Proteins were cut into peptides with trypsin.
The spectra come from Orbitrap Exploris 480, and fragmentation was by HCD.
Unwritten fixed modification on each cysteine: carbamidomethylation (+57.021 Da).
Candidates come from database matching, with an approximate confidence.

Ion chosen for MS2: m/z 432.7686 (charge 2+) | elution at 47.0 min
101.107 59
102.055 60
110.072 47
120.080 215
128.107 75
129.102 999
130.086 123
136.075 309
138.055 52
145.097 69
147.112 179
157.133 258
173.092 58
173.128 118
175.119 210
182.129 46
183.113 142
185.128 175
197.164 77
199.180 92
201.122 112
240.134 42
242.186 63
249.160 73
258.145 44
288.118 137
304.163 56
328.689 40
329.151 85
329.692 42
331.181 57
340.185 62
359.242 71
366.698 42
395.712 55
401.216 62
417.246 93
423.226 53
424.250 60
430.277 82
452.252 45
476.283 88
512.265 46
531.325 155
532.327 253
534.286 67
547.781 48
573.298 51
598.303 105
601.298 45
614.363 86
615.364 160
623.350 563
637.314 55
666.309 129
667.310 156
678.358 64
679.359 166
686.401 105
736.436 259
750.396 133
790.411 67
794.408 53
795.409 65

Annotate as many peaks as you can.
- 623.350: y5+
- 736.436: y6+
- 120.080: imm(F)
- 175.119: y1+
- 476.283: b4+
- 242.186: b2+
- 101.107: a1+

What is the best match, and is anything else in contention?
KIFSLTR (95%)

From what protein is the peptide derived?
Uncharacterized protein (BILFYP9_03732, A0A6N2WR48, Bacteroides intestinalis), residues 7 to 13 (other genes whose proteins hold it: 4).